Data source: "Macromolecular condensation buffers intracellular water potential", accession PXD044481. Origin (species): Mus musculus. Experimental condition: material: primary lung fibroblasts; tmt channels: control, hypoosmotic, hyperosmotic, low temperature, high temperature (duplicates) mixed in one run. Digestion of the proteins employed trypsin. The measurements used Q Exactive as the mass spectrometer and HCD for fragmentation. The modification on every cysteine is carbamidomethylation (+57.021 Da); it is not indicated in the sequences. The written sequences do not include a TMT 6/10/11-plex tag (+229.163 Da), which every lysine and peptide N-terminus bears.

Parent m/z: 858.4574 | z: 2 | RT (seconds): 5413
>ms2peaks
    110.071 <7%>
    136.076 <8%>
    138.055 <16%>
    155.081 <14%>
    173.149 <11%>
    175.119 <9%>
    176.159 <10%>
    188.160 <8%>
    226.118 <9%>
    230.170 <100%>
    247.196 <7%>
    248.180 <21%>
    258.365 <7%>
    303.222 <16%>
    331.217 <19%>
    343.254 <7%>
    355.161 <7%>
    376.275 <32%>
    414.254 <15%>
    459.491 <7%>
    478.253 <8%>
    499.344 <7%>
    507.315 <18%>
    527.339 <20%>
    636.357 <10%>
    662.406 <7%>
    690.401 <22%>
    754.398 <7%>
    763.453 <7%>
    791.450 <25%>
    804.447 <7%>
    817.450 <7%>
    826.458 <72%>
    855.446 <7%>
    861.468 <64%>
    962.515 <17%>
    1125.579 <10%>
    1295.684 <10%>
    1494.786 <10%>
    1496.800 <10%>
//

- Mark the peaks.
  {"136.076": "Y immonium", "230.170": "cleaved tag", "303.222": "a1+", "331.217": "b1+", "355.161": "internal PQE", "376.275": "y1+", "414.254": "b2-CH4SO+", "478.253": "b2+", "507.315": "y2+", "527.339": "b3-CH4SO+", "636.357": "y3+", "690.401": "b4-CH4SO+", "754.398": "b4+", "791.450": "b5-CH4SO+", "826.458": "prec-CH4SO++", "855.446": "b5+", "861.468": "y5+", "962.515": "y6+", "1125.579": "y7+"}

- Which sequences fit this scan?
  TM[+15.9949]LYTPQEMK
Conf.: 0.99

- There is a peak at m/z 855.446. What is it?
  The m/z 855.446 peak is b5+, meaning the first 5 residues (TMLYT), charge 1+.

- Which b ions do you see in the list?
  b1, b2, b4 and b5.

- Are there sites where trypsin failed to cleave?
  It has none.